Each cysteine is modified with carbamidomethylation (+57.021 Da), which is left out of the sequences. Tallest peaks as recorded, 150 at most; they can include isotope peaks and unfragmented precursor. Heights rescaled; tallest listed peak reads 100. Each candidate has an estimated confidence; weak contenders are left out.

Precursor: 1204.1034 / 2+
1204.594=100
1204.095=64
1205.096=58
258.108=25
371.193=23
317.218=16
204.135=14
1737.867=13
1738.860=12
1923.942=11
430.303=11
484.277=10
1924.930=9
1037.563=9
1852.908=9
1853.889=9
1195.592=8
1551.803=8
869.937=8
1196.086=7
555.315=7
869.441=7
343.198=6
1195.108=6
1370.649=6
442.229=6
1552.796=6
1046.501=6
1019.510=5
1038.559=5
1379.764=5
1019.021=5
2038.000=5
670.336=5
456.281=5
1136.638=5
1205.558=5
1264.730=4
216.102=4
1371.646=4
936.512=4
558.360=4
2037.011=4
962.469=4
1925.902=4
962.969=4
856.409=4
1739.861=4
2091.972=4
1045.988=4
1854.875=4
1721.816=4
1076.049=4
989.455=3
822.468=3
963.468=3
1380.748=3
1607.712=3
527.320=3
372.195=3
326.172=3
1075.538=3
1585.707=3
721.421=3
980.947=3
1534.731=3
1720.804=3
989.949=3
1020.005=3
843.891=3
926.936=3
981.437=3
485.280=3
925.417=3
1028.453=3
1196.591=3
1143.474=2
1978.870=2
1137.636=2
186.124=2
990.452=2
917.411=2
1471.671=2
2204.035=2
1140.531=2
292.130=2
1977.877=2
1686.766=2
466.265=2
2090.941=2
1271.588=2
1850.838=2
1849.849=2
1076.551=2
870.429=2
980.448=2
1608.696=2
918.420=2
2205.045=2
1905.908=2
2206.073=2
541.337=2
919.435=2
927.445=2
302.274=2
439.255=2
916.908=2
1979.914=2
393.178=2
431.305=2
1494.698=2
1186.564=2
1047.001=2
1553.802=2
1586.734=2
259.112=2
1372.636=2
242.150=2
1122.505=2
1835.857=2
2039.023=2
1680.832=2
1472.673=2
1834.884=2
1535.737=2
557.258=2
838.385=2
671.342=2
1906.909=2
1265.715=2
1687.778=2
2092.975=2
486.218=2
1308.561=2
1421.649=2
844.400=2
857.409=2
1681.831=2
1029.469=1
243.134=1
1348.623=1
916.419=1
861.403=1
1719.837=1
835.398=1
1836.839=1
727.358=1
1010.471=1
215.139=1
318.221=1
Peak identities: 204.135 y2, 317.218 y3, 430.303 y4, 558.360 y5, 721.421 y6, 822.468 y7, 936.512 y8, 1037.563 y9, 1136.638 y10, 1264.730 y11, 1379.764 y12, 1551.803 y14, 1680.832 y15, 1737.867 y16, 869.441 y16^2, 1852.908 y17, 926.936 y17^2, 1923.942 y18, 962.469 y18^2, 2037.011 y19, 1019.021 y19^2, 1075.538 y20^2, 258.108 b3, 371.193 b4, 484.277 b5, 555.315 b6, 670.336 b7, 727.358 b8, 856.409 b9, 1028.453 b11, 1143.474 b12, 1271.588 b13, 1370.649 b14, 1471.671 b15, 1585.707 b16, 1686.766 b17, 843.891 b17^2, 1849.849 b18, 925.417 b18^2, 1977.877 b19, 989.455 b19^2, 1045.988 b20^2, 2204.035 b21, 186.124 y2-H2O, 541.337 y5-NH3, 1719.837 y16-H2O, 1720.804 y16-NH3, 1834.884 y17-H2O, 1835.857 y17-NH3, 1905.908 y18-H2O, 466.265 b5-H2O, 838.385 b9-H2O, 835.398 b17-NH3^2, 916.419 b18-H2O^2, 916.908 b18-NH3^2, 980.448 b19-H2O^2, 980.947 b19-NH3^2, 343.198 a4, 456.281 a5, 527.320 a6, 1195.108 parent-H2O^2, 1195.592 parent-NH3^2, 1204.095 parent^2, 215.139 int EI-CO, 242.150 int QL, 243.134 int EI, 292.130 int YQ, 393.178 int TYQ, 259.112 b3+i, 318.221 y3+i, 372.195 b4+i, 431.305 y4+i, 485.280 b5+i, 671.342 b7+i, 844.400 b17^2+i, 857.409 b9+i, 869.937 y16^2+i, 917.411 b18-NH3^2+i, 927.445 y17^2+i, 962.969 y18^2+i, 963.468 y18^2+2i, 989.949 b19^2+i, 990.452 b19^2+2i, 1038.559 y9+i, 1076.049 y20^2+i, 1076.551 y20^2+2i, 1137.636 y10+i, 1196.086 parent-NH3^2+i, 1196.591 parent-NH3^2+2i, 1204.594 parent^2+i, 1205.096 parent^2+2i, 1371.646 b14+i, 1472.673 b15+i, 1552.796 y14+i, 1553.802 y14+2i, 1681.831 y15+i, 1687.778 b17+i, 1721.816 y16-NH3+i, 1738.860 y16+i, 1739.861 y16+2i, 1850.838 b18+i, 1906.909 y18-H2O+i, 1924.930 y18+i, 1978.870 b19+i, 2038.000 y19+i, 2205.045 b21+i
Top candidate: GAEILADGEGDDKVTNTYQLIGK [very high]
Mods: none
Precursor mass error: +0.3 ppm
Protein match: Uncharacterized protein (Esi_0002_0150, D7FQ44)
Observed mass: 2406.192 Da

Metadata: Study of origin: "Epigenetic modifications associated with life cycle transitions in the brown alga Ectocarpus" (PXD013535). The biological source of the sample is Ectocarpus siliculosus. Experimental condition: strain: Ec32; material: histones from isolated nuclei; extract: acid-extracted histones, SDS-PAGE gel band, protease digest. The digestion used trypsin. Peptides were fragmented with HCD and the spectra were recorded on Q Exactive HF-X.